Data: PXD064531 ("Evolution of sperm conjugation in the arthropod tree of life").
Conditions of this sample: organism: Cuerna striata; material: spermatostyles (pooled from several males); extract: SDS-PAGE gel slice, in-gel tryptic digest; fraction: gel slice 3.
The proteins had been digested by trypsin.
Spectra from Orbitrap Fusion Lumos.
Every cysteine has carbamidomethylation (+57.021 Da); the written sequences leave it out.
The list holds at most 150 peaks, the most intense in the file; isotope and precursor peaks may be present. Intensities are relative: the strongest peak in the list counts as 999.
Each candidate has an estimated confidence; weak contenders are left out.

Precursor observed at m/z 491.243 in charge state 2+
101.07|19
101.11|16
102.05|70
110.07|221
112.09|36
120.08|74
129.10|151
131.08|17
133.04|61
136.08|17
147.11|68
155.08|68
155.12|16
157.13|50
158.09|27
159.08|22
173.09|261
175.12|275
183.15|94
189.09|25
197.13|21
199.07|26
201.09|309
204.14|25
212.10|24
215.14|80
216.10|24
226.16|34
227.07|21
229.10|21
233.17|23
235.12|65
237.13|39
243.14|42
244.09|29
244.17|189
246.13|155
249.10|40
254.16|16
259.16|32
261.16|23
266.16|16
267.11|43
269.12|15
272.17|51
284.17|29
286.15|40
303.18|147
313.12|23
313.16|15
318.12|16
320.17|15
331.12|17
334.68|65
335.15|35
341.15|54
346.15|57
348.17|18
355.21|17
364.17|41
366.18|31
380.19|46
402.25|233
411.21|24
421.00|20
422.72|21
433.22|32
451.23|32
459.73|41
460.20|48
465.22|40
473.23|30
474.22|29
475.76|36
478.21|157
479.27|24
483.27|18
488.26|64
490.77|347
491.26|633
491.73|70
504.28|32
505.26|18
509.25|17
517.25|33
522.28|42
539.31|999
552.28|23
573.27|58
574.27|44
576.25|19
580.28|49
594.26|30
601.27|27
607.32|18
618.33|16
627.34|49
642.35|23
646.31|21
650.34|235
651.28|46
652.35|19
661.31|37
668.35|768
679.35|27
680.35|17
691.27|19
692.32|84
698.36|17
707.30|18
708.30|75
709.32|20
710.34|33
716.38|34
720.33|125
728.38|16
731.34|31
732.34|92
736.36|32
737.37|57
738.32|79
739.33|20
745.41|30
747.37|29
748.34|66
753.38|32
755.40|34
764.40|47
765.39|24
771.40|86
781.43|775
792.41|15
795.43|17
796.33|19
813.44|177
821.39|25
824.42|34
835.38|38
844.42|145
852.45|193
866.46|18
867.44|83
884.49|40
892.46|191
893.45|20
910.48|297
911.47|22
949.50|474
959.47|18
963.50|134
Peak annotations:
- y1, 147.11
- y2, 244.17
- y4, 504.28
- y5, 618.33
- y6, 747.37
- y7, 844.42
- y7++, 422.72
- b2, 235.12
- b3, 364.17
- b4, 478.21
- b6, 738.32
- b7, 835.38
- y1-H2O, 129.10
- y2-H2O, 226.16
- b3-H2O, 346.15
- b4-H2O, 460.20
- Imm-K, 101.11
- Imm-E, 102.05
- Imm-H, 110.07
- Imm-Y, 136.08
Sequence: HPENPYPK, 90%
Bonds covered: 6 of 7; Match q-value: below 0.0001; Source protein: NADP-dependent oxidoreductase domain-containing protein (g.21769, A0A1B6EW77); Residues: 235-242